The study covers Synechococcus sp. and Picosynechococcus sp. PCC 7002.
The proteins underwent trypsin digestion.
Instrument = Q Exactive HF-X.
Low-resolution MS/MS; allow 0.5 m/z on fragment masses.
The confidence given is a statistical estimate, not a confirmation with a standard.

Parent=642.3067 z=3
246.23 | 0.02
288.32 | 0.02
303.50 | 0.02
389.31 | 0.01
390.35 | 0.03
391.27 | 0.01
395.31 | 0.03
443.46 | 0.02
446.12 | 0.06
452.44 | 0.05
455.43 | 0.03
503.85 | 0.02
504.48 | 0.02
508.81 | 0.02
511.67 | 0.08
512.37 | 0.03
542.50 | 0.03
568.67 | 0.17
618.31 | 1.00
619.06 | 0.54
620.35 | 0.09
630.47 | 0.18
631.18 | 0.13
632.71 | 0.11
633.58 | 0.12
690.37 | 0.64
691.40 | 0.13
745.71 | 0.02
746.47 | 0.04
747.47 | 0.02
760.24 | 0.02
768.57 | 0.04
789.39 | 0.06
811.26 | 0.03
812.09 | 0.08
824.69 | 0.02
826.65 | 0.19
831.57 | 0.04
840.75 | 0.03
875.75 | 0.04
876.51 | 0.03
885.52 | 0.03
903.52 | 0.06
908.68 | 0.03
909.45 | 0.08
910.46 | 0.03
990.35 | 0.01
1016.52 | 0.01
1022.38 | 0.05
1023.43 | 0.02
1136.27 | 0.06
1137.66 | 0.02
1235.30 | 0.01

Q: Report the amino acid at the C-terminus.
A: The residue is arginine (R).

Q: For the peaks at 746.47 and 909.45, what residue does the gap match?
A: Measured gap 162.98 versus residue mass 163.06: a match to tyrosine (Y).

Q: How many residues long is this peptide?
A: The peptide has 17 residues.

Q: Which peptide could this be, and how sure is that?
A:
- M[Oxidation]IQQQTYLNVADNSGAR [90%]

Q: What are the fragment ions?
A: y4 (390.35); y4+i (391.27); y8²⁺ (395.31); y9²⁺ (452.44); y10²⁺ (508.81); b8²⁺ (511.67); b9²⁺ (568.67); b10²⁺ (618.31); y12-NH3²⁺ (632.71); y7 (690.37); y7+i (691.40); b6 (746.47); b6+i (747.47); b13²⁺ (768.57); y8 (789.39); b14²⁺ (812.09); b15-H2O²⁺ (831.57); y9-H2O (885.52); y9 (903.52); b7 (909.45); b7+i (910.46); y10 (1016.52); b8 (1022.38); b8+i (1023.43)

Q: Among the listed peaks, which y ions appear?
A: y4, y7, y8, y9 and y10.